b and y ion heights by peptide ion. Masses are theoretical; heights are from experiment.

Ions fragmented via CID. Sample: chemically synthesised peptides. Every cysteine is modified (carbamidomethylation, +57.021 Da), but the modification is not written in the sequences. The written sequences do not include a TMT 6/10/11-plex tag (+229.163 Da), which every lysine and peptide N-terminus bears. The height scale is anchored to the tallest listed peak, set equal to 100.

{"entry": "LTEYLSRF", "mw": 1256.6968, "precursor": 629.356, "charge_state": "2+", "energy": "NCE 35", "mz": [343.254, 444.302, 522.303, 546.816, 573.345, 685.367, 736.408, 814.409, 849.492, 915.457, 936.524], "I": [37, 7, 4, 100, 48, 37, 33, 7, 37, 37, 15], "label": ["b1", "b2", "y4", "b7++", "b3", "y5", "b4", "y6", "b5", "y7", "b6"]}

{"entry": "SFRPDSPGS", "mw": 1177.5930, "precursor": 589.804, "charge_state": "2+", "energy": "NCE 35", "mz": [260.124, 317.202, 347.156, 359.216, 416.729, 431.706, 460.245, 464.271, 508.772, 537.282, 559.236, 620.372, 832.451, 862.405], "I": [3, 2, 2, 1, 100, 1, 15, 2, 2, 5, 9, 3, 4, 2], "label": ["y3", "b1", "y4", "b4++", "b5++", "y8++", "b6++", "b2", "b7++", "b8++", "y6", "b3", "b5", "y8"]}

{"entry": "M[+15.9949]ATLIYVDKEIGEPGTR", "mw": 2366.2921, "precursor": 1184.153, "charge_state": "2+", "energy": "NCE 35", "mz": [430.241, 616.305, 729.389, 775.459, 938.522, 969.537, 1152.617, 1215.689, 1330.716, 1592.848, 1705.932, 1938.066], "I": [4, 1, 2, 1, 1, 1, 100, 11, 1, 3, 1, 4], "label": ["y4", "y6", "y7", "b5", "b6", "b13++", "b8", "y9", "y10", "y12", "y13", "b13"]}

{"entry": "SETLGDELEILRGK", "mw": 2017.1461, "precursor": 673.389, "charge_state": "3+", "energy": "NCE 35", "mz": [295.203, 317.202, 351.745, 376.276, 408.287, 433.297, 446.245, 472.808, 529.350, 547.292, 589.398, 593.871, 651.385, 660.377, 679.896, 702.482, 717.398, 736.438, 786.962, 793.435, 815.566, 821.946, 832.425, 851.483, 944.609, 961.468, 1074.552, 1203.594, 1316.678], "I": [2, 4, 2, 9, 31, 22, 10, 3, 59, 6, 1, 100, 7, 8, 6, 2, 3, 11, 20, 6, 3, 3, 41, 10, 2, 21, 2, 13, 2], "label": ["y3++", "b1", "y4++", "y1", "y5++", "y2", "b2", "y6++", "y7++", "b3", "y3", "y8++", "y9++", "b4", "y10++", "y4", "b5", "y11++", "y12++", "b12++", "y5", "b13++", "b6", "y13++", "y6", "b7", "b8", "b9", "b10"]}

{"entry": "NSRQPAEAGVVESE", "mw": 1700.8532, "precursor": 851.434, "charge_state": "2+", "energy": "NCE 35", "mz": [344.213, 431.245, 463.203, 506.772, 542.291, 562.272, 570.802, 587.346, 619.293, 620.336, 636.315, 669.870, 690.330, 715.405, 734.391, 777.907, 812.458, 819.373, 883.495, 987.463, 1012.537, 1083.574, 1140.596, 1239.664, 1338.733, 1358.655, 1467.775], "I": [2, 1, 2, 15, 4, 7, 24, 5, 1, 28, 1, 46, 3, 8, 100, 37, 3, 15, 4, 5, 11, 5, 3, 10, 5, 4, 2], "label": ["b1", "b2", "y4", "b7++", "b8++", "y5", "b9++", "b3", "y6", "b10++", "y12++", "b11++", "y7", "b4", "b12++", "b13++", "b5", "y8", "b6", "y10", "b7", "b8", "b9", "b10", "b11", "y13", "b12"]}

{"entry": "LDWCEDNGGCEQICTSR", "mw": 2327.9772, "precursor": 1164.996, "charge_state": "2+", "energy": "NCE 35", "mz": [343.254, 458.281, 523.229, 636.313, 644.361, 764.372, 804.391, 893.415, 933.434, 993.872, 1048.461, 1053.445, 1110.467, 1167.488, 1219.525, 1276.547, 1281.531, 1396.558, 1436.577, 1525.601, 1565.620, 1685.631, 1693.678, 1806.762, 1871.711, 1966.793, 1986.737], "I": [2, 47, 8, 6, 10, 16, 10, 6, 19, 1, 99, 5, 21, 2, 5, 6, 100, 16, 5, 9, 11, 8, 9, 9, 37, 2, 8], "label": ["b1", "b2", "y4", "y5", "b3", "y6", "b4", "y7", "b5", "y16++", "b6", "y8", "y9", "y10", "b8", "b9", "y11", "y12", "b10", "y13", "b11", "y14", "b12", "b13", "y15", "b14", "y16"]}

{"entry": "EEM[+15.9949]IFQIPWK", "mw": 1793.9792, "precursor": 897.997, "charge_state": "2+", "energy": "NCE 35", "mz": [359.213, 376.276, 488.255, 562.355, 635.291, 659.408, 748.375, 772.492, 900.550, 1023.502, 1047.619, 1136.586, 1160.703, 1307.738, 1419.718, 1436.781], "I": [4, 11, 7, 3, 4, 100, 9, 13, 1, 19, 12, 49, 4, 4, 3, 2], "label": ["b1", "y1", "b2", "y2", "b3", "y3", "b4", "y4", "y5", "b6", "y6", "b7", "y7", "y8", "b9", "y9"]}

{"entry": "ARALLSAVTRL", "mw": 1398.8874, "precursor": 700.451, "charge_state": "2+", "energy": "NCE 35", "mz": [288.203, 301.207, 377.760, 389.251, 421.276, 456.795, 457.308, 472.300, 488.319, 506.329, 528.346, 550.351, 556.853, 559.356, 634.904, 641.430, 646.388, 754.514, 759.472, 841.546, 872.556, 912.583, 943.594, 1011.651, 1099.695, 1112.699], "I": [2, 7, 2, 3, 4, 12, 24, 2, 3, 30, 4, 6, 29, 5, 100, 7, 9, 7, 9, 6, 12, 17, 34, 26, 2, 17], "label": ["y2", "b1", "b5++", "y3", "b6++", "b7++", "b2", "y9++", "y4", "b8++", "b3", "y10++", "b9++", "y5", "b10++", "b4", "y6", "b5", "y7", "b6", "y8", "b7", "y9", "b8", "y10", "b9"]}

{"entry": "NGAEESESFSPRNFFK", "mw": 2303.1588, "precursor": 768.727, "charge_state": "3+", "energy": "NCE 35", "mz": [344.213, 376.276, 392.731, 401.235, 470.782, 472.272, 519.308, 523.344, 562.824, 601.314, 636.359, 670.413, 679.875, 730.357, 744.396, 760.863, 784.456, 787.912, 817.389, 852.433, 891.418, 916.954, 940.557, 946.432, 952.473, 964.952, 980.984, 1033.464, 1124.641, 1180.532, 1267.564, 1358.742, 1364.617], "I": [9, 25, 1, 3, 2, 10, 7, 13, 6, 17, 7, 22, 100, 30, 16, 17, 13, 34, 11, 13, 4, 39, 2, 25, 12, 7, 32, 10, 2, 3, 8, 1, 2], "label": ["b1", "y1", "y4++", "b2", "y5++", "b3", "y6++", "y2", "y7++", "b4", "y8++", "y3", "y9++", "b5", "y10++", "b12++", "y4", "y11++", "b6", "y12++", "b14++", "y13++", "y5", "b7", "y14++", "b15++", "y15++", "b8", "y7", "b9", "b10", "y9", "b11"]}

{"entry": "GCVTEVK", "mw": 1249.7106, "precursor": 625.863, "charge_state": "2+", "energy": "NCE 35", "mz": [287.192, 353.221, 376.276, 447.222, 475.344, 482.770, 546.291, 604.387, 647.338, 705.434, 776.381, 804.503, 875.449, 964.534], "I": [5, 2, 47, 24, 43, 3, 61, 100, 11, 37, 48, 23, 29, 9], "label": ["b1", "y4++", "y1", "b2", "y2", "y6++", "b3", "y3", "b4", "y4", "b5", "y5", "b6", "y6"]}

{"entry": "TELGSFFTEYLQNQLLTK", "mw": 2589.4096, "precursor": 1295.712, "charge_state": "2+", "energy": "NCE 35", "mz": [376.276, 460.260, 477.323, 573.345, 590.407, 630.366, 703.492, 717.398, 831.550, 864.466, 945.593, 981.033, 1009.543, 1011.535, 1073.652, 1112.583, 1130.607, 1186.736, 1241.625, 1349.799, 1404.688, 1478.842, 1517.773, 1579.889, 1645.831, 1726.958, 1759.874, 1874.026, 1887.933, 1961.058], "I": [18, 32, 44, 34, 55, 25, 28, 44, 19, 60, 54, 2, 1, 66, 62, 38, 4, 74, 100, 89, 70, 34, 62, 51, 40, 42, 23, 22, 23, 12], "label": ["y1", "b2", "y2", "b3", "y3", "b4", "y4", "b5", "y5", "b6", "y6", "y14++", "y15++", "b7", "y7", "b8", "y17++", "y8", "b9", "y9", "b10", "y10", "b11", "y11", "b12", "y12", "b13", "y13", "b14", "y14"]}

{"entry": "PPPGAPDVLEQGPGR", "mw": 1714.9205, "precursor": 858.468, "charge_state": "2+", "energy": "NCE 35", "mz": [327.223, 329.193, 386.215, 424.276, 514.273, 534.278, 578.350, 643.316, 646.833, 649.387, 695.360, 746.440, 756.400, 861.467, 960.535, 970.495, 1067.548, 1073.619, 1138.585, 1195.607, 1202.662, 1292.659, 1330.720, 1387.742, 1389.712, 1541.816], "I": [3, 3, 7, 2, 33, 3, 15, 7, 8, 43, 29, 2, 9, 26, 14, 3, 58, 15, 9, 29, 46, 50, 16, 10, 100, 8], "label": ["b1", "y3", "y4", "b2", "y5", "y10++", "b4", "y6", "y13++", "b5", "y14++", "b6", "y7", "b7", "b8", "y9", "y10", "b9", "y11", "y12", "b10", "y13", "b11", "b12", "y14", "b14"]}